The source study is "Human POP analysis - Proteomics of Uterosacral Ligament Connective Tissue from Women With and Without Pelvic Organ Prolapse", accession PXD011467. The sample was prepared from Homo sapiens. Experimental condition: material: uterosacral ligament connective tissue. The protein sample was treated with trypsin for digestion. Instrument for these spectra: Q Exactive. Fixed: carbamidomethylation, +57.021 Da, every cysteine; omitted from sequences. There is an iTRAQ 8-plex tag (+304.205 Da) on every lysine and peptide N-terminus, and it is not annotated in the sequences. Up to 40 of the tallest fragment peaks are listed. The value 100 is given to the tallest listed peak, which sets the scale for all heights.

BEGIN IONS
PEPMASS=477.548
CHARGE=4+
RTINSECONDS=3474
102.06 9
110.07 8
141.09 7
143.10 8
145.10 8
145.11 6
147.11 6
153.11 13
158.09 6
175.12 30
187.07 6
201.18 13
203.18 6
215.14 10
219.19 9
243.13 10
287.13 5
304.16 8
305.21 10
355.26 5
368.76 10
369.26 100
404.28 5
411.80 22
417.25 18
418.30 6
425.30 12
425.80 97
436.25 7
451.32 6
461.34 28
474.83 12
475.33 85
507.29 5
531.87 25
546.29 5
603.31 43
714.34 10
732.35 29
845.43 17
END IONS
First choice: KLVILEGELER (high)
PTMs: only the fixed ones; Molecular formula: C72[13C]14H151N21[15N]2O24; Intensity explained: 71%
Fragment annotation:
immonium E 102.06
y_1-17 158.09
y_1 175.12
int. EG 187.07
int. LE-28 215.14
int. LE 243.13
y_2-17 287.13
y_2 304.16
b_1^2 369.26
y_3 417.25
b_2^2 425.80
b_3^2 475.33
b_4^2 531.87
y_4 546.29
y_5 603.31
y_6-18 714.34
y_6 732.35
y_7 845.43